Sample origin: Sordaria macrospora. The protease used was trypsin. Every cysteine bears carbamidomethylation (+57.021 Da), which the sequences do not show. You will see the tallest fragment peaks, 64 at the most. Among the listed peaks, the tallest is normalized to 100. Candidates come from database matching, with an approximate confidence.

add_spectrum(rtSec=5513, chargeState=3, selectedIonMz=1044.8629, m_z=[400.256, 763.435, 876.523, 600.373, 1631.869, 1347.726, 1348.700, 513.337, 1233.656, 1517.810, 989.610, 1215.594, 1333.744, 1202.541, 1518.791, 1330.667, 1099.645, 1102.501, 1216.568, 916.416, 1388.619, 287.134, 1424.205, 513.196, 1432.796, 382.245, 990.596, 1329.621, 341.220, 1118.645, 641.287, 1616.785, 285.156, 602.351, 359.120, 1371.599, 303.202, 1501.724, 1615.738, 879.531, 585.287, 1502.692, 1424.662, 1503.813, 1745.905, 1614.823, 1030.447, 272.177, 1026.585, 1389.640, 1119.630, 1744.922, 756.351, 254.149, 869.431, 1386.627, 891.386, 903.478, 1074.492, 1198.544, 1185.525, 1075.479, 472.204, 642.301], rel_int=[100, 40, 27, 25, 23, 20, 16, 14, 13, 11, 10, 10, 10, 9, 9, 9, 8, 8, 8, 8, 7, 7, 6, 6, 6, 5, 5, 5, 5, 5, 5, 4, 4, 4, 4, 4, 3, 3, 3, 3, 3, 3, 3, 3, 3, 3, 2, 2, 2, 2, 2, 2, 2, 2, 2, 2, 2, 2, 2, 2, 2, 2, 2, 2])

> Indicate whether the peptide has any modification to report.
No modification to report.

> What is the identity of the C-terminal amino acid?
Lysine, i.e. K.

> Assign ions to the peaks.
mz,ion
303.202,y(3)+
400.256,y(4)+
513.337,y(5)+
600.373,y(6)+
763.435,y(7)+
876.523,y(8)+
989.610,y(9)+
1118.645,y(10)+
1233.656,y(11)+
1347.726,y(12)+
1517.810,y(14)+
1631.869,y(15)+
1744.922,y(16)+
287.134,b(3)+
1074.492,b(10)+
1202.541,b(11)+
1388.619,b(12)+
1501.724,b(13)+
1615.738,b(14)+
382.245,y(4)-H2O+
1330.667,y(12)-NH3+
1614.823,y(15)-NH3+
1185.525,b(11)-NH3+
1371.599,b(12)-NH3+
254.149,int. PVG
285.156,int. ING
359.120,int. NDE
472.204,int. LNDE
513.196,int. PNGED
641.287,int. PNGEDK

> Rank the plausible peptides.
TANPNGEDKFQWINGLNDELLYSLPVGK
Assignment confidence: near certain, 99%
Also possible: none close

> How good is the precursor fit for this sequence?
Using the theoretical m/z of 1044.8594, one obtains an error of +3.3 ppm.

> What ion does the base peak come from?
m/z 400.256 represents y(4)+, namely the last 4 residues (PVGK), charge 1+.

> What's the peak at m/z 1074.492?
At m/z 1074.492: b(10)+, corresponding to the first 10 residues (TANPNGEDKF), charge 1+.

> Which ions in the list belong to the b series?
b3, b10, b11, b12, b13 and b14.